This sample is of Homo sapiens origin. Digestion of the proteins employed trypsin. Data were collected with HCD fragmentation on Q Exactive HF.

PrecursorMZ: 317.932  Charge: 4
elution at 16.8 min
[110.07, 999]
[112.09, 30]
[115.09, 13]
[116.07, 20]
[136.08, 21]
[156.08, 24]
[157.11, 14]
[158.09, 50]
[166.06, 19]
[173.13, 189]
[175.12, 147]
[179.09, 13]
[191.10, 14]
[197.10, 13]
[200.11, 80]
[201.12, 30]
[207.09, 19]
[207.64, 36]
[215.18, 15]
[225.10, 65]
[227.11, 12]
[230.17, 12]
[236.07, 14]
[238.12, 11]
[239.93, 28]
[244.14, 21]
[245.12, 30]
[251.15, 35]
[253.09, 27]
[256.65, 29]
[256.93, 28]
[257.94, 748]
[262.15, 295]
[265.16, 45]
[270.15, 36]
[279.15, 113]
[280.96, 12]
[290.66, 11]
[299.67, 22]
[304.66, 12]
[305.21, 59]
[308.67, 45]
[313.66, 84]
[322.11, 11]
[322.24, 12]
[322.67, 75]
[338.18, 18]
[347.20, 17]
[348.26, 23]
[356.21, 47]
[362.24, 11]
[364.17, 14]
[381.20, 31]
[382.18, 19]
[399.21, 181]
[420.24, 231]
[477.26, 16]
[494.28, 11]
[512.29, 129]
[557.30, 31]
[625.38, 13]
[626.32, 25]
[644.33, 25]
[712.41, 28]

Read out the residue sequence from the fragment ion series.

The 4+ precursor at m/z 317.932 corresponds to a neutral mass of 1267.699 Da.

With water plus a proton (19.018) as the starting point, the y ladder from the C-terminus reads:
y1 175.12: +156.10 = R
y2 262.15: +87.03 = S
y3 399.21: +137.06 = H
y4 512.29: +113.08 = L/I
y5 625.38: +113.09 = L/I
y6 712.41: +87.03 = S
Last y ion to whole peptide (MH+): 556.30 = tentatively D + H, after taking off the terminal +304.21, order unknown

For the b series, read from the N-terminus and start from a proton (1.007):
b1 420.24: +419.23 = D with the terminal +304.21
b2 557.30: +137.06 = H
b3 644.33: +87.03 = S

The peptide matched here is (tmtpro)-DHSILHSR; its mass is calculated as 1267.696 Da. The steps do not tell L from I, so the letters chosen there are not shown by the ladders.

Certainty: confident, 99%
Interpreted peaks: 110.07 -> immonium H, 112.09 -> immonium R-17, 157.11 -> y1-18, 158.09 -> y1-17, 173.13 -> int SI-28, 175.12 -> y1, 191.10 -> y3-18(2+), 197.10 -> int HS-28, 200.11 -> y3(2+), 201.12 -> int SI, 207.09 -> int HS-18, 225.10 -> int HS, 244.14 -> y2-18, 245.12 -> y2-17, 251.15 -> int LH, 256.65 -> y4(2+), 262.15 -> y2, 270.15 -> b2-18(2+), 279.15 -> b2(2+), 305.21 -> cleaved tag, 313.66 -> b3-18(2+), 322.67 -> b3(2+), 338.18 -> int HSI, 381.20 -> y3-18, 382.18 -> y3-17, 399.21 -> y3, 420.24 -> b1, 494.28 -> y4-18, 512.29 -> y4, 557.30 -> b2, 625.38 -> y5, 626.32 -> b3-18, 644.33 -> b3, 712.41 -> y6